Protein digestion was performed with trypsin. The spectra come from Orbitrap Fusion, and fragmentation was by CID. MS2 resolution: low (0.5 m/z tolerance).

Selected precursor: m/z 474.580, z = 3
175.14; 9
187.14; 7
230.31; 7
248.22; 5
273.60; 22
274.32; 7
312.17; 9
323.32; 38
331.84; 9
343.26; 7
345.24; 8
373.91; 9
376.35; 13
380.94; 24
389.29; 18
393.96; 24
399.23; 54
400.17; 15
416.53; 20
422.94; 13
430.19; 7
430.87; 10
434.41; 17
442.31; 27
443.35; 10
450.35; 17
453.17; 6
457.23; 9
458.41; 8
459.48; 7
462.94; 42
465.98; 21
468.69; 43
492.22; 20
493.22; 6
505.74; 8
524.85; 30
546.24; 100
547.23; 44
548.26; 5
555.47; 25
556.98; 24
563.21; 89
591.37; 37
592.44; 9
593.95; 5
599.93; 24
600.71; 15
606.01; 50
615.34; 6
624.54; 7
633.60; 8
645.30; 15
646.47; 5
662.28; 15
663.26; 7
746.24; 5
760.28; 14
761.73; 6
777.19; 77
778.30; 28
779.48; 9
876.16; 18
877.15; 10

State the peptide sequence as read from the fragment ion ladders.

From precursor m/z 474.580 and charge 3+, the neutral mass comes to 1420.718 Da.

y series, C-terminal residue first, counted from water plus a proton (19.018):
y1 175.14: +156.12 = R
y2 312.17: +137.03 = H
y3 399.23: +87.06 = S
y4 546.24: +147.01 = F
y5 645.30: +99.06 = V
y6 760.28: +114.98 = D
Delta (MH+ - last y): 661.45 = a gap (residues unknown)

b ions in order from the N-terminus, measured from a proton (1.007):
b2 492.22: +491.21 = perhaps D + F, or D + M(+15.99), or M + M, or V + Y, after taking off the terminal +229.16 (order unknown)
b3 591.37: +99.15 = V
b4 662.28: +70.91 = A
b5 777.19: +114.91 = D

These singly charged ions give only part of the sequence: [491.21]VADVFSHR.

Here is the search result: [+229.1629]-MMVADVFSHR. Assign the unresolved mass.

The gap of 491.21 is [+229.1629]-MM, calculated 491.244.
Calculated mass 1420.716 Da; observed 1420.718 Da.

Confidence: 99%
Fragment ions: 175.14 y1, 312.17 y2, 399.23 y3, 546.24 y4, 273.60 y4^2+, 645.30 y5, 323.32 y5^2+, 760.28 y6, 380.94 y6^2+, 416.53 y7^2+, 465.98 y8^2+, 492.22 b2, 591.37 b3, 662.28 b4, 777.19 b5, 389.29 b5^2+, 624.54 b9^2+, 615.34 b9-H2O^2+, 563.21 a3, 468.69 prec-H2O^3+, 400.17 y3 M+1, 493.22 b2 M+1, 547.23 y4 M+1, 592.44 b3 M+1, 646.47 y5 M+1, 663.26 b4 M+1, 778.30 b5 M+1